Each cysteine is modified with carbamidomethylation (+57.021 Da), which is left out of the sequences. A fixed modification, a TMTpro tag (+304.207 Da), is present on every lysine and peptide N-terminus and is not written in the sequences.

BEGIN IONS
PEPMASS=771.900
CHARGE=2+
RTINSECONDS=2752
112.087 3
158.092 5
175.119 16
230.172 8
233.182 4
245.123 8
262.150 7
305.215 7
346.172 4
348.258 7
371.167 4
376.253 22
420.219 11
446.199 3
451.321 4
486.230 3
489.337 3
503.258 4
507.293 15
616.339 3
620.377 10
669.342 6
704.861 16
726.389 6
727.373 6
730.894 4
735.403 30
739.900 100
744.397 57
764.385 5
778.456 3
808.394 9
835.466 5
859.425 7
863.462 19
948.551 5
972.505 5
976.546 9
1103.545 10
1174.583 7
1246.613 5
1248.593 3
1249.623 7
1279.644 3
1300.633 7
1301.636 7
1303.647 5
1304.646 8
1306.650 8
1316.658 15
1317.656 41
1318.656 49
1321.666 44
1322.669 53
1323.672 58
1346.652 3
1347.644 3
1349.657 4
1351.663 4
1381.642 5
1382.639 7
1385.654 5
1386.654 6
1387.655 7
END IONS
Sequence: AMLDQLM(ox)GTSR
Reliability: near certain
Formula: C57[13C]7H112N16[15N]2O21S2
Theoretical neutral mass: 1541.7866 Da
Backbone bonds with an ion: 9 of 10
Protein match: Putative RNA-binding protein Luc7-like 2 (LUC7L2, Q9Y383)
Location: 9-19
Precursor neutral mass: 1541.785 Da
Fragment annotation:
112.087 imm(R-NH3)
158.092 y1-NH3
175.119 y1
245.123 y2-NH3
262.150 y2
305.215 whole tag
346.172 y3-NH3
348.258 a1
376.253 b1
420.219 y4
503.258 y5-CH4SO
507.293 b2
616.339 y6-CH4SO
620.377 b3
735.403 b4
739.900 prec-CH4SO++
744.397 y7-CH4SO
808.394 y7
835.466 a5
859.425 y8-CH4SO
863.462 b5
948.551 a6
972.505 y9-CH4SO
976.546 b6
1103.545 y10-CH4SO
1351.663 b10-NH3

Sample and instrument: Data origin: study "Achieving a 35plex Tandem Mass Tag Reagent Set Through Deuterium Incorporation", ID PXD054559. Taxonomy: Homo sapiens. Experimental condition: material: cells. The proteins had been digested by trypsin. Fragmentation method: HCD.